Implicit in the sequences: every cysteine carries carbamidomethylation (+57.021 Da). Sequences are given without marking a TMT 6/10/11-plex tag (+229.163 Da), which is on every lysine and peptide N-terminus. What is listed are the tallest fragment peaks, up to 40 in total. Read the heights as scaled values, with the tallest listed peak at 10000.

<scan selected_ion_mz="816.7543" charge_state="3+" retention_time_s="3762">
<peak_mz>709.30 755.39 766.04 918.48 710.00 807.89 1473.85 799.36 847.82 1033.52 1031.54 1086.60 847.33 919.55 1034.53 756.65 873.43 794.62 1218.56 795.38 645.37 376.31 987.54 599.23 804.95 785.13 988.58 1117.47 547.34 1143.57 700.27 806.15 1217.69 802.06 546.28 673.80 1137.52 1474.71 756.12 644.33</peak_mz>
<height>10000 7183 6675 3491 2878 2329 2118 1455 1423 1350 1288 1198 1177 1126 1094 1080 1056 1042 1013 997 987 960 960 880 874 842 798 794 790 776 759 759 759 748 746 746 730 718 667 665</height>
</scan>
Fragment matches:
755.39	y6
918.48	y7 +Y
1031.54	y8 +L
1117.47	b7
1218.56	b8 +T
673.80	b9++ +Q
709.30	b10++ +A
766.04	b11++ +L
847.82	b12++ +Y
1137.52	b17++
700.27	b10-H2O++
919.55	y7 13C
Peptide candidates:
* WSELDEQTQALYPQQNLR: 90%
Modified residues: only the fixed ones
Formula: C105[13C]4H167N28[15N]O35
Intensity explained: 53%
Bonds covered: 7 of 17
Source protein: Riboflavin biosynthesis protein RibD (ribD, P25539)
Location: 208-225
Organism: Escherichia coli

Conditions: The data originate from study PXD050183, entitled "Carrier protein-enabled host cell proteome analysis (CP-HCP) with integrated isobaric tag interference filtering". This one is from Escherichia coli. Recorded for this sample: strain: DH5-alpha; material: cell lysate digest; medium: LB broth. Protease used: trypsin. Setup: Orbitrap Fusion, CID. Fragment tolerance: 0.5 m/z.